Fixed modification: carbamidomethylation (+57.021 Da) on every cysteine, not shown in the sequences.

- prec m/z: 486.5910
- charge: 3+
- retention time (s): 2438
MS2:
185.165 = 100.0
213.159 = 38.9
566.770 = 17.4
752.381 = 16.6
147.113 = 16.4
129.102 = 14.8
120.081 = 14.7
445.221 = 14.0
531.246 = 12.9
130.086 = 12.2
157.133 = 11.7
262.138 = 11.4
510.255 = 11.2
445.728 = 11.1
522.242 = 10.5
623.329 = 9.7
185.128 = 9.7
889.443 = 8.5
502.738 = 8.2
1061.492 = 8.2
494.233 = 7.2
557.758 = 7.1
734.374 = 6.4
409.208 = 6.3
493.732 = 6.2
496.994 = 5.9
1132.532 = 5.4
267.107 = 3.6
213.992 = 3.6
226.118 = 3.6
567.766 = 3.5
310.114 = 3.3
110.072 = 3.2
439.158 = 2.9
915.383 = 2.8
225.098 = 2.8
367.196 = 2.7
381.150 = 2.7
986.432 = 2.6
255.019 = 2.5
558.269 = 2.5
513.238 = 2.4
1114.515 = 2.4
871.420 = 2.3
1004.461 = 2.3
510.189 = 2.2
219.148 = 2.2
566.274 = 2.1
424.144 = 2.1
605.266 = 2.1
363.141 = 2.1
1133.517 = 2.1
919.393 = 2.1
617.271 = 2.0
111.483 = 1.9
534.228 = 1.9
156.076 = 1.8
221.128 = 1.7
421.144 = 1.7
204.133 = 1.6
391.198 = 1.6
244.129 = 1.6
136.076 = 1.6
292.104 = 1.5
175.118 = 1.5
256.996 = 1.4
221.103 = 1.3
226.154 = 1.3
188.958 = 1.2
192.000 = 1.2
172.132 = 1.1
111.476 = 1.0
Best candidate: IVIAGN(+0.98)HELTFDK
Certainty: 0.99
Modified residues: deamidation on N6; Explained intensity: 82%; Backbone bonds with an ion: 11 of 12; Taxon: Homo sapiens
Identified fragments:
147.113,y1
262.138,y2
409.208,y3
510.255,y4
623.329,y5
752.381,y6
889.443,y7
445.221,y7++
1004.461,y8
502.738,y8++
1061.492,y9
531.246,y9++
1132.532,y10
566.770,y10++
213.159,b2
129.102,y1-H2O
130.086,y1-NH3
244.129,y2-H2O
391.198,y3-H2O
734.374,y6-H2O
871.420,y7-H2O
493.732,y8-H2O++
494.233,y8-NH3++
522.242,y9-H2O++
1114.515,y10-H2O
557.758,y10-H2O++
185.165,a2
157.133,int IA-CO
185.128,int IA
267.107,int HE
310.114,int GN(+0.98)H
381.150,int AGN(+0.98)H
439.158,int GN(+0.98)HE
110.072,immonium H
120.081,immonium F

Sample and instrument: Sample organism: Homo sapiens. Proteins were subjected to digestion with trypsin. Ion dissociation was performed by HCD.